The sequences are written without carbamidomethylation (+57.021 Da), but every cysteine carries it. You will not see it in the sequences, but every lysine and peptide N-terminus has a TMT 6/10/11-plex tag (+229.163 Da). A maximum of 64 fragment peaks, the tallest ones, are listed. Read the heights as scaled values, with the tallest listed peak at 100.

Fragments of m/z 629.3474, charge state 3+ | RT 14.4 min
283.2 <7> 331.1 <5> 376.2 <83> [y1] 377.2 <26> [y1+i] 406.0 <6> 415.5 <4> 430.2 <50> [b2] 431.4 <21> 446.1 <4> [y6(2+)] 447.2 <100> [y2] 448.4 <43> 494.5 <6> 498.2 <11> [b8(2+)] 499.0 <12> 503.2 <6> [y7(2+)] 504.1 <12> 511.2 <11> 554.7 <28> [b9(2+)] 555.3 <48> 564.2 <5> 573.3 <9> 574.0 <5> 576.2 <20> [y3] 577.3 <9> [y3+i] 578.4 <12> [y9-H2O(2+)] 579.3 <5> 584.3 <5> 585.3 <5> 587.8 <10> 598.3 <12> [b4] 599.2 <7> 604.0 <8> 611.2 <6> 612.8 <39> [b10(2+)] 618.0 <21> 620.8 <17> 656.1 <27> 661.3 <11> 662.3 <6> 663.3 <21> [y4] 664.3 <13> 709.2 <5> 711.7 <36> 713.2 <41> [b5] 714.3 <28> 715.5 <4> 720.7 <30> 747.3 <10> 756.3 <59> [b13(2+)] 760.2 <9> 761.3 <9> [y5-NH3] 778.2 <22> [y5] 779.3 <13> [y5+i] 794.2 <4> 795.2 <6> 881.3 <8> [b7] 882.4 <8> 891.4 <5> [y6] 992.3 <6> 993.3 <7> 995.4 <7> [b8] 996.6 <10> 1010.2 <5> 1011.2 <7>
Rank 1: SIPADPANLDSEAK
ID confidence: 0.99
Modified residues: only the fixed ones | Mass error: +0.3 ppm | Share of listed intensity explained: 53% | Cleavages seen: 10 of 13 | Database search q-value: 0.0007 | Source protein: Acetyl-CoA carboxylase 1 (ACACA, Q13085) | Taxon: Homo sapiens | Precursor neutral mass: 1885.020 Da | Residues whose order the peaks leave open: S1-I2, P3-A4, P6-A7

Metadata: The sample comes from Homo sapiens. Proteins were subjected to digestion with trypsin. Peptide fragmentation: CID. Low-resolution MS/MS; allow 0.5 m/z on fragment masses.